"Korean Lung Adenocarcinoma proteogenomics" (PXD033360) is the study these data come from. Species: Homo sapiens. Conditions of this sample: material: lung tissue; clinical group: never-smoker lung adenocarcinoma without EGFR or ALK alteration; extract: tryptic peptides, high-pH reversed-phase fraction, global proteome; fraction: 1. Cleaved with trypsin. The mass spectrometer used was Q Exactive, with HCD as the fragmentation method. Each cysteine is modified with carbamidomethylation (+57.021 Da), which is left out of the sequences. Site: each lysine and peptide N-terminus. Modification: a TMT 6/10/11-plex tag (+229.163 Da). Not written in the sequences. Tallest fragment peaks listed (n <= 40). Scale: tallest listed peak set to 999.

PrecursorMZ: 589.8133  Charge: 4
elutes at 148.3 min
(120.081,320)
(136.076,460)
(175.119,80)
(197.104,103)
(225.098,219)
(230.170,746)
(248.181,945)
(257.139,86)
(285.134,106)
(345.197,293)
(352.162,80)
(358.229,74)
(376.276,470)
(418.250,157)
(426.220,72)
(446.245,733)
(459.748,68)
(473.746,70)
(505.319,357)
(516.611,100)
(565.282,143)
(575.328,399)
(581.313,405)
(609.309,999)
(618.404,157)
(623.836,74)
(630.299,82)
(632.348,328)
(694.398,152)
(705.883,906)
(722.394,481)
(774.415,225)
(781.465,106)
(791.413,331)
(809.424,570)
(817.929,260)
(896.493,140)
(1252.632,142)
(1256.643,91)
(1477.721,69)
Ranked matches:
* DTYLSHFNPRDYLEK: 99%
Modifications: only the fixed ones
Chemical formula: C102[13C]8H164N24[15N]2O31
Precursor error: -1.0 ppm
Organism: Homo sapiens
Precursor neutral mass: 2355.224 Da
Order not fixed by the main ion series: P9-R10
Interpreted peaks:
- 120.081: imm F
- 136.076: imm Y
- 197.104: internal SH-CO
- 225.098: internal SH
- 230.170: tag ion
- 257.139: internal HF-CO
- 285.134: internal HF
- 345.197: b(1)
- 376.276: y(1)
- 418.250: a(2)
- 446.245: b(2)
- 473.746: b(6)(2+)
- 505.319: y(2)
- 516.611: y(10)(3+)
- 575.328: y(7)(2+)
- 581.313: a(3)
- 609.309: b(3)
- 618.404: y(3)
- 623.836: y(8)-NH3(2+)
- 632.348: y(8)(2+)
- 694.398: a(4)
- 705.883: y(9)(2+)
- 722.394: b(4)
- 774.415: y(10)(2+)
- 781.465: y(4)
- 791.413: b(5)-H2O
- 809.424: b(5)
- 817.929: y(11)(2+)
- 896.493: y(5)